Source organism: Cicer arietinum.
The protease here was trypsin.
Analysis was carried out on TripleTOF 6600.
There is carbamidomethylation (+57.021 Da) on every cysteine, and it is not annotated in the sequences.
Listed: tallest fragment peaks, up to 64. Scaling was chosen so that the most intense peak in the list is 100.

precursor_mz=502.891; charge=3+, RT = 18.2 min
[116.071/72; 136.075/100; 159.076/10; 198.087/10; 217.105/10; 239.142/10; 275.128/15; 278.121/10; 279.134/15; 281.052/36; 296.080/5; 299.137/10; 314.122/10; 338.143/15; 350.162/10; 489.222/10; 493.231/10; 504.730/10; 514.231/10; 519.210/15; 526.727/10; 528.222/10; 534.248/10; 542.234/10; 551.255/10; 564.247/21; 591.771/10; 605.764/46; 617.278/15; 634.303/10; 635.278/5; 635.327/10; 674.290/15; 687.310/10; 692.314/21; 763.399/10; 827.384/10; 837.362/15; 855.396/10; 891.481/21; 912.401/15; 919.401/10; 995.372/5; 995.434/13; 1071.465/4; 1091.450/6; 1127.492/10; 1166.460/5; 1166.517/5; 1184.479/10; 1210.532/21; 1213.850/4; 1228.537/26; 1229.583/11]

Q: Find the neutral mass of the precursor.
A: Multiplying (m/z − 1.00728) by 3 gives a neutral mass of 1505.651 Da.

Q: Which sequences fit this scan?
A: HHTTGTGYGTGGTYP [very strong, 99%]

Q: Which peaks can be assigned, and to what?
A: 116.071 (y1) | 279.134 (y2) | 275.128 (b2) | 534.248 (b5) | 692.314 (b7) | 912.401 (b9) | 1127.492 (b12) | 564.247 (b12++) | 1228.537 (b13) | 617.278 (b6-H2O) | 674.290 (b7-H2O) | 837.362 (b8-H2O) | 995.434 (b10-H2O) | 526.727 (b11-H2O++) | 1210.532 (b13-H2O) | 605.764 (b13-H2O++) | 687.310 (b14-H2O++) | 159.076 (TG internal) | 136.075 (immonium Y)

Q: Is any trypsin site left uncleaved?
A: It has none.

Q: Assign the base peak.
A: At m/z 136.075: immonium Y, corresponding to the immonium ion of tyrosine.